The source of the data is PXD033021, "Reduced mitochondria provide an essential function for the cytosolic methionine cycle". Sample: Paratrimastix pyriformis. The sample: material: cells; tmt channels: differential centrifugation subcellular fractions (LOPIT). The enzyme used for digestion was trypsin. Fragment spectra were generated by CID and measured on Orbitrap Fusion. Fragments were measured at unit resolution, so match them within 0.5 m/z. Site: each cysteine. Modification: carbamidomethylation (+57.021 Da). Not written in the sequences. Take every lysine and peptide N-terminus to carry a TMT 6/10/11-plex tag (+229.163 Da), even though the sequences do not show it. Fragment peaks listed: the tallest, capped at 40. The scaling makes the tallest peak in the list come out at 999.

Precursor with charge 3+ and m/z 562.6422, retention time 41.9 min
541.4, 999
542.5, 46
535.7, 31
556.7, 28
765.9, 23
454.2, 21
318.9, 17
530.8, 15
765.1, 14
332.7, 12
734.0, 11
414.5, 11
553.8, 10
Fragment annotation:
b2: 454.2
p-H2O+++: 556.7
ID: SHPLYM(+15.99)GLNRPR
Confidence: 90%
Theoretical neutral mass: 1684.9034 Da
Precursor error: +0.8 ppm
Cleavages seen: 1 of 11
From protein: Malic enzyme (PAPYR_8487, A0ABQ8UD51)
Protein positions: 136-147
Organism: Paratrimastix pyriformis
Neutral mass: 1684.905 Da